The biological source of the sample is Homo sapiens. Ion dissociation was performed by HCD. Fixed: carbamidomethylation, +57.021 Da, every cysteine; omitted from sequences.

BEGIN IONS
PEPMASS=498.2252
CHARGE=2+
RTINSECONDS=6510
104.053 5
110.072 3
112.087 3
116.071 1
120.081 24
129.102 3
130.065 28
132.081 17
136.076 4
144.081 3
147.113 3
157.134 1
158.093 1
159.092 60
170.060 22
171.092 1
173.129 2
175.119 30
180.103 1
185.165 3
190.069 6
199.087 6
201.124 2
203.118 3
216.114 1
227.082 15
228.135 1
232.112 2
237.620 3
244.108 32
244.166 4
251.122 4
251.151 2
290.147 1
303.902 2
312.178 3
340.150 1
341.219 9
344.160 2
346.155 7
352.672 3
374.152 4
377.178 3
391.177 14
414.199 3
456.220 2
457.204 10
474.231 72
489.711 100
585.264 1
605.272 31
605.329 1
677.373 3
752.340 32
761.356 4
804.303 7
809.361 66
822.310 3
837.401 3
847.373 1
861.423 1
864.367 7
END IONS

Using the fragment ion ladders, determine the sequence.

The precursor has m/z 498.2252 and charge 2+, which gives a neutral mass of 994.436 Da.

y series (read from the C-terminus; start 19.018, water plus a proton):
y1 175.119: +156.101 = R
y2 290.147: +115.028 = D
y3 377.178: +87.031 = S
y4 474.231: +97.053 = P
y5 605.272: +131.041 = M
y6 752.340: +147.068 = F
y7 809.361: +57.021 = G
Delta (MH+ - last y): 186.08 = W

b fragments, read from the N-terminus, starting with one proton (1.007):
b2 244.108: +243.101 = a gap that fits D + Q, or E + N, or G + W (order open)
b3 391.177: +147.069 = F

The peptide assignment is WGFMPSDR, for which the calculated mass is 994.433 Da.

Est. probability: 0.99
Peak annotations:
- y1, 175.119
- y2, 290.147
- y3, 377.178
- y4, 474.231
- y4++, 237.620
- y5, 605.272
- y6, 752.340
- y7, 809.361
- b2, 244.108
- b3, 391.177
- y1-NH3, 158.093
- y4-H2O, 456.220
- y4-NH3, 457.204
- a2, 216.114
- precursor-NH3++, 489.711
- M immonium, 104.053
- R-NH3 immonium, 112.087
- F immonium, 120.081
- W immonium, 159.092